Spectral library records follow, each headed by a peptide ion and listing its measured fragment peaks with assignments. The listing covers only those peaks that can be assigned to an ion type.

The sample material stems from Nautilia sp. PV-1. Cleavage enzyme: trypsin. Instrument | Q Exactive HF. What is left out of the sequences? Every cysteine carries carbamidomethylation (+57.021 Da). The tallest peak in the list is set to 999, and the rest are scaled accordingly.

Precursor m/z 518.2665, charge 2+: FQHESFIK
110.07	442	immonium H
120.08	999	immonium F
129.10	889	y1-H2O
130.09	332	y1-NH3
147.11	405	y1
259.11	123	b2-NH3
260.20	104	y2
267.11	135	int HE
276.13	120	b2
354.14	64	int HES
380.70	240	y6++
395.19	504	b3-H2O
413.19	86	b3
435.73	143	y7-H2O++
436.22	102	y7-NH3++
494.30	216	y4
501.21	138	int HESF
542.23	56	b4
611.26	75	b5-H2O
623.34	163	y5
629.27	78	b5
758.32	94	b6-H2O
760.40	489	y6
776.33	131	b6
Chance of being right: 0.99

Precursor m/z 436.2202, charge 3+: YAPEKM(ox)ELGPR
104.05	27	immonium M
136.08	999	immonium Y
175.12	103	y1
199.11	165	int PE-CO
207.11	680	a2
227.10	193	int PE
235.11	136	b2
272.17	87	y2
329.19	260	y3
337.19	117	int PEK-H2O
355.20	47	int PEK
358.19	145	y9+++
391.73	40	y7-CH4SO++
423.73	125	y7++
442.28	114	y4
479.24	27	y8-H2O++
504.77	226	y9-CH4SO++
536.77	364	y9++
553.31	28	y5-H2O
571.32	114	y5
654.35	171	y6-CH4SO
718.35	106	y6
782.45	170	y7-CH4SO
846.45	44	y7
911.49	86	y8-CH4SO
Chance of being right: 0.99

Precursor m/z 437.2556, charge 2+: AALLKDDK
115.09	493	a2
129.10	999	y1-H2O
130.09	367	y1-NH3
143.08	312	b2
147.11	450	y1
157.13	168	int AL-CO
185.13	114	int AL
199.18	160	int LL-CO
227.17	41	int LL
242.19	166	int LK
244.13	177	y2-H2O
245.11	43	y2-NH3
256.17	410	b3
262.14	775	y2
309.68	33	y5++
357.21	184	y6-H2O++
359.16	133	y3-H2O
366.22	486	y6++
377.17	500	y3
401.74	254	y7++
470.30	143	int LLKD
472.24	104	int LKDD
487.25	177	y4-H2O
505.26	562	y4
600.33	152	y5-H2O
612.37	208	b6
618.35	739	y5
713.42	39	y6-H2O
731.43	598	y6
802.47	159	y7
Chance of being right: 0.99

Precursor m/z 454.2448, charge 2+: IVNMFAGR
120.08	164	immonium F
175.12	230	y1
185.16	646	a2
213.16	95	b2
246.09	53	int NM
303.18	91	y3
327.20	48	b3
393.16	88	int NMF
450.25	224	y4
581.29	265	y5
678.30	149	y6-NH3
695.33	999	y6
794.40	232	y7
Chance of being right: 0.99